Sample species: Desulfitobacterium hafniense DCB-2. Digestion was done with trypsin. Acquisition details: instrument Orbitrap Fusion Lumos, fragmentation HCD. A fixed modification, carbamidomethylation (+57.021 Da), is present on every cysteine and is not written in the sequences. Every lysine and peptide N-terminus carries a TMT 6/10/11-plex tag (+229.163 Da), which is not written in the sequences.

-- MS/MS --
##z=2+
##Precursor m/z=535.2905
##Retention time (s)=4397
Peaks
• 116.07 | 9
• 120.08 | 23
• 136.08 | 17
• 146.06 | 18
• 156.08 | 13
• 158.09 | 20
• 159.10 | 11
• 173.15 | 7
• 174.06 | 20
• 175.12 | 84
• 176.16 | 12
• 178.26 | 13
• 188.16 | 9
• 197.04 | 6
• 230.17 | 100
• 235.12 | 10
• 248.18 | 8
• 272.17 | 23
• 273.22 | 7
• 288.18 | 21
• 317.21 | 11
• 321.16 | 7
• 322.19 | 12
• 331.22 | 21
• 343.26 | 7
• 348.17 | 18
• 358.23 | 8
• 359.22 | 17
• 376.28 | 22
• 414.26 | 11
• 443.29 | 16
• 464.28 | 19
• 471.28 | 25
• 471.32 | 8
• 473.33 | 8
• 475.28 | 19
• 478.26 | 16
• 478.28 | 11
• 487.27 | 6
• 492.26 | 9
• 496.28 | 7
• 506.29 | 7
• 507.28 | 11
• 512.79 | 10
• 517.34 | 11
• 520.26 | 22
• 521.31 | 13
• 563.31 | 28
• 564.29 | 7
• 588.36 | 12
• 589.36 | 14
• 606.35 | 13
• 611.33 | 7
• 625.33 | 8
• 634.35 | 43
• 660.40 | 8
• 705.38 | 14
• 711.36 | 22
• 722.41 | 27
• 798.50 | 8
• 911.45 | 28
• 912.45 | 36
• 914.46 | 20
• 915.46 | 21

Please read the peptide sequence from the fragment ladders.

Precursor m/z 535.2905 at 2+ works out to 1068.566 Da neutral mass.

Start at 19.018 (water plus a proton) and follow the y series from the C-terminus:
y1 175.12: +156.10 = R
y ion 564.29: +389.17 = residues not identified by this step
y ion 711.36: +147.07 = F
Gap from the last y ion to MH+: 358.21 = E with the terminal +229.16

Start at 1.007 (a proton) and follow the b series from the N-terminus:
b1 359.22: +358.21 = E with the terminal +229.16
b2 506.29: +147.07 = F
b3 563.31: +57.02 = G
b4 634.35: +71.04 = A
b5 705.38: +71.03 = A
Remainder from the last b ion to MH+ minus water: 346.18 = residues not identified by this step

Across the two ladders, b 705.38 to the complement of y 175.12: 190.08 = W(+3.99)

The matching sequence is EFGAAW[+3.9949]R, which has a calculated mass of 1068.556 Da.

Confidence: 90%
Fragment assignments:
175.12  y1
564.29  y5
711.36  y6
359.22  b1
506.29  b2
563.31  b3
634.35  b4
705.38  b5
158.09  y1-NH3
348.17  y2-NH3
331.22  a1
606.35  a4
120.08  immonium F
230.17  whole tag